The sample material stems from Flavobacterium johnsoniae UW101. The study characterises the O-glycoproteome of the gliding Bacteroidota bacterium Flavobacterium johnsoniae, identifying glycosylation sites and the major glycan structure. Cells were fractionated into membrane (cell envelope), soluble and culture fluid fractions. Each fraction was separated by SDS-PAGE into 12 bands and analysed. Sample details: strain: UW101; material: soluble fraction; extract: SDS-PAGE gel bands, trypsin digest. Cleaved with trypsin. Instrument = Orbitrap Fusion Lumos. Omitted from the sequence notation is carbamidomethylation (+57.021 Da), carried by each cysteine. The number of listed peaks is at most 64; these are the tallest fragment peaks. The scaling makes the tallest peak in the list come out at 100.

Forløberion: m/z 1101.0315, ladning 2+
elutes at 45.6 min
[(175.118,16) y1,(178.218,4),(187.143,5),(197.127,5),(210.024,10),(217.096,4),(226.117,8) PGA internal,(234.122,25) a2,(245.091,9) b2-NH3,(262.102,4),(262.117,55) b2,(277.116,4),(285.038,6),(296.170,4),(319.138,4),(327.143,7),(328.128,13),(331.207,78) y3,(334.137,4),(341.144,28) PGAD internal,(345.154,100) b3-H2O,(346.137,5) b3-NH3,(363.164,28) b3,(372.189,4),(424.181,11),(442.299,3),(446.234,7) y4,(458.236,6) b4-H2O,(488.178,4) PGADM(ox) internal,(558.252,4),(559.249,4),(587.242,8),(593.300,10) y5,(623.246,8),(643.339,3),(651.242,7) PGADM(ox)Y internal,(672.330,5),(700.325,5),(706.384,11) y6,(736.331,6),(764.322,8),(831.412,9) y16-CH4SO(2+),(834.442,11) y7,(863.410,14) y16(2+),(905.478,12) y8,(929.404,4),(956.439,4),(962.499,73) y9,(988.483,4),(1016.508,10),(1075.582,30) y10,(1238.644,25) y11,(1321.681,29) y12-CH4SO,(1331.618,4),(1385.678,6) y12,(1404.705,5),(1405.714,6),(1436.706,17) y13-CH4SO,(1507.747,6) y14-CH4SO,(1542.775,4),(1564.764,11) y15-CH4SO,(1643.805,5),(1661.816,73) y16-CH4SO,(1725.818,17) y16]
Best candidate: NFTLPGADM(ox)YLGAQLFDGVR, 95% / NFTLP(ox)GADMYLGAQLFDGVR, 5%
PTMs: oxidation on M9 | Elemental formula: C99H149N25O30S | Calculated mass: 2200.0623 Da | Mass error: -6.3 ppm | Matched intensity: 79% | Bond coverage: 14 of 19 | Precursor neutral mass: 2200.048 Da | Order not fixed by the main ion series: N1-F2, P5-D8, G18-V19